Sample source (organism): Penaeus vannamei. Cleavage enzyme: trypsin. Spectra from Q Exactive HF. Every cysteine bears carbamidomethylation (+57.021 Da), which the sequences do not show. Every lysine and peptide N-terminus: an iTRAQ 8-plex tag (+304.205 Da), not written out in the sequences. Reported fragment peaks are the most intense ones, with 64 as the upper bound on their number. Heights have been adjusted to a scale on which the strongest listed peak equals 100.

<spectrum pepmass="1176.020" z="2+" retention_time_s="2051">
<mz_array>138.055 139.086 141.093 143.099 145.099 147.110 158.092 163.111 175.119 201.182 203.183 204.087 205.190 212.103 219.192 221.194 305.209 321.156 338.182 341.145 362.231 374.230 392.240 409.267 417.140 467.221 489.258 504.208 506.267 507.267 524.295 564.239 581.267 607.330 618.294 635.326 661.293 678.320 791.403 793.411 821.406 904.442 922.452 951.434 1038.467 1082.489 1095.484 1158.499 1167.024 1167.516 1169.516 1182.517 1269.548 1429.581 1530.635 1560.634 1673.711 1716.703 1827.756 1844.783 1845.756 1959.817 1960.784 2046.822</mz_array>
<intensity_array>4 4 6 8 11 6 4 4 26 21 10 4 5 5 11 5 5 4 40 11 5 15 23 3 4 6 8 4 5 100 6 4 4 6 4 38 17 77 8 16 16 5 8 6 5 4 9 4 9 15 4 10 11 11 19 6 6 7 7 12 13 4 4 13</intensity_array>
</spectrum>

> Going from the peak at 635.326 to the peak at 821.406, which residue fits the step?
Between the peaks lies a gap of 186.080, matching tryptophan (W), for which the residue mass is 186.079.

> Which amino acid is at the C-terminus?
Residue: arginine (R).

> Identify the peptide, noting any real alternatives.
SDQWTCSSGSCIPNEYR
Confidence: confident, 99%

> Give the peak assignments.
175.119: y1 +R, 338.182: y2 +Y, 467.221: y3 +E, 581.267: y4 +N, 678.320: y5 +P, 791.403: y6 +I, 951.434: y7 +C, 1038.467: y8 +S, 1095.484: y9 +G, 1182.517: y10 +S, 1269.548: y11 +S, 1429.581: y12 +C, 1530.635: y13 +T, 1716.703: y14 +W, 1844.783: y15 +Q, 392.240: b1 +S, 507.267: b2 +D, 635.326: b3 +Q, 821.406: b4 +W, 922.452: b5 +T, 1082.489: b6 +C, 1169.516: b7 +S, 1560.634: b11, 1673.711: b12 +I, 158.092: y1-NH3, 321.156: y2-NH3, 564.239: y4-NH3, 661.293: y5-NH3, 1827.756: y15-NH3, 489.258: b2-H2O, 618.294: b3-NH3, 904.442: b5-H2O, 607.330: a3, 793.411: a4, 1167.024: precursor-H2O++, 1167.516: precursor-NH3++, 212.103: internal PN, 341.145: internal PNE, 504.208: internal PNEY

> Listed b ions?
b1, b2, b3, b4, b5, b6, b7, b11 and b12.

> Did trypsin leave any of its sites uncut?
Missed sites: 0.

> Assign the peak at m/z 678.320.
m/z 678.320 is assigned as y5, that is, the last 5 residues (PNEYR), charge 1+.

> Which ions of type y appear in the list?
y1, y2, y3, y4, y5, y6, y7, y8, y9, y10, y11, y12, y13, y14 and y15.